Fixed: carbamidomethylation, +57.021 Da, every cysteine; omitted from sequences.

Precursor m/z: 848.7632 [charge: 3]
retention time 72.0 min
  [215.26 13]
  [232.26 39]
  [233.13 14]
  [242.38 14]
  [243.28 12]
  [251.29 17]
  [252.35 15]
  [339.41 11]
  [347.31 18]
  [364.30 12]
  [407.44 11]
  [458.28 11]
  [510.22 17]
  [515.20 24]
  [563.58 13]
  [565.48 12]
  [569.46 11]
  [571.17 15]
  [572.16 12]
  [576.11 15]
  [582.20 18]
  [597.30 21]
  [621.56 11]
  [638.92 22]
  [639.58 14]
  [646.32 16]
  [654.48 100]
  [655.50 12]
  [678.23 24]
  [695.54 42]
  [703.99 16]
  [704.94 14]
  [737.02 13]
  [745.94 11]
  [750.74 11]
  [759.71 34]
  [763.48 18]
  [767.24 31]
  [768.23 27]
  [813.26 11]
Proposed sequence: LHIAQDINQENLQLFLGSYN(deam)GR 90%
Modifications: deamidation on N20 | Theoretical neutral mass: 2543.2769 Da | Precursor mass error: -3.6 ppm | Intensity explained: 52% | Source protein: Protein NDRG3 (Ndrg3, Q9QYF9) | Position in protein: 211-232 | Precursor neutral mass: 2543.268 Da
Ion assignments: 232.26 (y2 +GR), 347.31 (y3 +N(deam)), 510.22 (y4 +Y), 597.30 (y5 +S), 654.48 (y6 +G), 767.24 (y7 +L), 251.29 (b2 +LH), 364.30 (b3 +I), 563.58 (b5 +AQ), 678.23 (b6 +D), 638.92 (b11^2), 695.54 (b12^2 +L), 759.71 (b13^2 +Q), 655.50 (y6+i)

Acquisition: Organisms in this study: Homo sapiens and Mus musculus. Experimental condition: genotype: Abca4-/-Rdh8-/- double knockout; material: retina. Proteolytic enzyme: trypsin. Instrument: Orbitrap Fusion Lumos; fragmentation: HCD. Low-resolution MS/MS; allow 0.5 m/z on fragment masses.